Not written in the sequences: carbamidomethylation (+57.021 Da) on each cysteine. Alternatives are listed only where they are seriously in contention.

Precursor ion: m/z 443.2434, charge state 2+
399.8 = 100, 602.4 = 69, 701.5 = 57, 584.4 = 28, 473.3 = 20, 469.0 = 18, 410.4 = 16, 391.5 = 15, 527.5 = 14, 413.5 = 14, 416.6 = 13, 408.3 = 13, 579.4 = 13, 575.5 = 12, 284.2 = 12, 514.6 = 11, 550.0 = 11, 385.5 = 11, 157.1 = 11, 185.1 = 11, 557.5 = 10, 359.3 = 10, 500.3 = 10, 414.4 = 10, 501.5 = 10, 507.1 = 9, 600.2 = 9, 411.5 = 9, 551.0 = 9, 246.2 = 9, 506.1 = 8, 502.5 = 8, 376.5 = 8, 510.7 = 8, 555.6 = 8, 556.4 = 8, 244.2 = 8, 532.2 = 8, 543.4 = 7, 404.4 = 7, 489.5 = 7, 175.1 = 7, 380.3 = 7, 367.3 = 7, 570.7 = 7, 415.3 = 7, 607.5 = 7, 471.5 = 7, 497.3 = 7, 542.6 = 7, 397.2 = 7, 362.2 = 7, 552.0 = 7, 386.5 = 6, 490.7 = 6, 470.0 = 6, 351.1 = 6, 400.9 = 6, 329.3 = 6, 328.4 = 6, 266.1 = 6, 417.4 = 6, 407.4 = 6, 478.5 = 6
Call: SPVT(fo)NIAR - very likely
Mods: formylation on T4
Calculated mass: 884.4716 Da
Share of listed intensity explained: 42%
Bond coverage: 7 of 7
Matched peaks:
ion	m/z
y7 2+	399.8
y5	602.4
y6	701.5
y5-H2O	584.4
y4	473.3
b3	284.2
a2 or y1-H2O	157.1
b2	185.1
y3	359.3
y2	246.2
y1	175.1
b3-H2O	266.1

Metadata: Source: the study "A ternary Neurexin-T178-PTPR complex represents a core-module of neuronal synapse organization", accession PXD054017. Species in the dataset: Mus musculus and Rattus norvegicus. Multi-epitope affinity purifications with many antibodies against synaptic proteins, using solubilized mouse brain membranes, were analysed by label-free MS to map trans-synaptic protein networks; IgG and target-knockout APs serve as negative controls. Knockdown of the tetraspanin T178B in cultured neurons tested its role in the Neurexin-T178-PTPR core module. Experimental condition: material: brain membrane fraction; treatment: affinity purification with anti-GBRG2; method: Orbitrap Elite, CID top10. Protein cleavage by trypsin. Fragments were measured at unit resolution, so match them within 0.5 m/z.